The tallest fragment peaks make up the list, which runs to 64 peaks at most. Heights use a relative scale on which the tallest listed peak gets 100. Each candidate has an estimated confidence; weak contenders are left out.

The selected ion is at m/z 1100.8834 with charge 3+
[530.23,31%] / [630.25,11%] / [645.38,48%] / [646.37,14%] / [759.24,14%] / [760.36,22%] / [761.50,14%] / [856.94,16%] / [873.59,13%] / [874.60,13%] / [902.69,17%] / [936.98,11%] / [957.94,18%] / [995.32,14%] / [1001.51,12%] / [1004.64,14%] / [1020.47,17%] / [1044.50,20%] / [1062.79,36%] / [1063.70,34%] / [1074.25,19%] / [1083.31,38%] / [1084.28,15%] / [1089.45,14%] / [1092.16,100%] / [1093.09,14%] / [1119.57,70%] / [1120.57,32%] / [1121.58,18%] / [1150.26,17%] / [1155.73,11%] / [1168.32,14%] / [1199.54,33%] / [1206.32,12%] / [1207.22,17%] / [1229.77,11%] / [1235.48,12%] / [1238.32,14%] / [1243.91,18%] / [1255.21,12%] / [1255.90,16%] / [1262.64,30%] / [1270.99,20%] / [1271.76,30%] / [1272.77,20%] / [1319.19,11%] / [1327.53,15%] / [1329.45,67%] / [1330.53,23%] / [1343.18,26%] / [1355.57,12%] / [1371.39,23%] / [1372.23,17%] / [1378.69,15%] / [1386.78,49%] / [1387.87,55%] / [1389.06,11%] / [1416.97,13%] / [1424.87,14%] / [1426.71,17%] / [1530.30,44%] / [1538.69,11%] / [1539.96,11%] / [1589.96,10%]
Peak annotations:
- y5, 530.23
- y6 +D, 645.38
- y8 +LN[+0.9840], 873.59
- y9 +K, 1001.51
- y13, 1386.78
- y16²⁺ +NVL, 856.94
- y21²⁺, 1092.16
- y23²⁺ +DD, 1207.22
- y25²⁺ +LK, 1327.53
- y26²⁺ +S, 1371.39
- b18²⁺, 957.94
- b6-NH3, 630.25
- y7 or b7, 760.36
- y24²⁺ or b24²⁺, 1270.99
- y6 iso1, 646.37
Likeliest peptide: NGFIQSLKDDPSQSANVLGEAQKLN[+0.9840]DSQAPK
Estimated confidence: medium
Could also be: NGFIQSLKDDPSQSANVLGEAQKLNDSQ[+0.9840]APK [very low]
Precursor neutral mass: 3299.628 Da

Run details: The specimen is from Homo sapiens. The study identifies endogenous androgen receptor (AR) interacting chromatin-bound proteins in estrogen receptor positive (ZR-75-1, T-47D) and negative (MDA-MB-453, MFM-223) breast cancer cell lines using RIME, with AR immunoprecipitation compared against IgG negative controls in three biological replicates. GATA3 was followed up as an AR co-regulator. Experimental condition: material: breast cancer cell line chromatin; extract: chromatin immunoprecipitation (RIME). The peptides come from proteins digested with trypsin. Spectra were recorded on LTQ Orbitrap Velos using CID fragmentation. Fragment m/z values are accurate only to about 0.5.